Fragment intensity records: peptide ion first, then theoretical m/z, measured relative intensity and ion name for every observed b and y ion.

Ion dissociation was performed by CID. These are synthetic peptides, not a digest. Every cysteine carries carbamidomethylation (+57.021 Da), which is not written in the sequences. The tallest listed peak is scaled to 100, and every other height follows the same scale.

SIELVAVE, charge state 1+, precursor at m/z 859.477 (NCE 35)
picco 330.166 int. 2 (b(3))
picco 417.234 int. 2 (y(4))
picco 443.250 int. 7 (b(4))
picco 530.318 int. 2 (y(5))
picco 542.318 int. 19 (b(5))
picco 613.356 int. 49 (b(6))
picco 659.361 int. 2 (y(6))
picco 712.424 int. 100 (b(7))

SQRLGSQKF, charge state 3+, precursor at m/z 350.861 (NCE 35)
picco 166.086 int. 15 (y(1))
picco 186.603 int. 6 (b(3)^2)
picco 216.098 int. 21 (b(2))
picco 243.145 int. 9 (b(4)^2)
picco 255.140 int. 6 (y(4)^2)
picco 271.656 int. 9 (b(5)^2)
picco 283.650 int. 6 (y(5)^2)
picco 315.172 int. 3 (b(6)^2)
picco 372.199 int. 15 (b(3))
picco 418.243 int. 100 (y(7)^2)
picco 422.240 int. 6 (y(3))
picco 443.249 int. 15 (b(8)^2)
picco 482.272 int. 36 (y(8)^2)
picco 485.283 int. 3 (b(4))
picco 509.272 int. 18 (y(4))
picco 542.305 int. 6 (b(5))
picco 566.293 int. 24 (y(5))

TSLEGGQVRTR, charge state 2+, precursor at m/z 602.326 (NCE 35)
picco 175.119 int. 4 (y(1))
picco 189.087 int. 2 (b(2))
picco 276.167 int. 11 (y(2))
picco 302.171 int. 3 (b(3))
picco 330.201 int. 3 (y(5)^2)
picco 358.712 int. 2 (y(6)^2)
picco 387.222 int. 100 (y(7)^2)
picco 431.214 int. 5 (b(4))
picco 432.268 int. 4 (y(3))
picco 451.744 int. 5 (y(8)^2)
picco 464.746 int. 1 (b(9)^2)
picco 488.235 int. 1 (b(5))
picco 508.286 int. 15 (y(9)^2)
picco 515.270 int. 3 (b(10)^2)
picco 531.336 int. 5 (y(4))
picco 545.257 int. 3 (b(6))
picco 551.802 int. 9 (y(10)^2)
picco 659.395 int. 1 (y(5))
picco 716.416 int. 5 (y(6))
picco 772.384 int. 1 (b(8))
picco 773.438 int. 12 (y(7))
picco 902.480 int. 7 (y(8))
picco 928.485 int. 9 (b(9))
picco 1015.564 int. 1 (y(9))
picco 1029.532 int. 10 (b(10))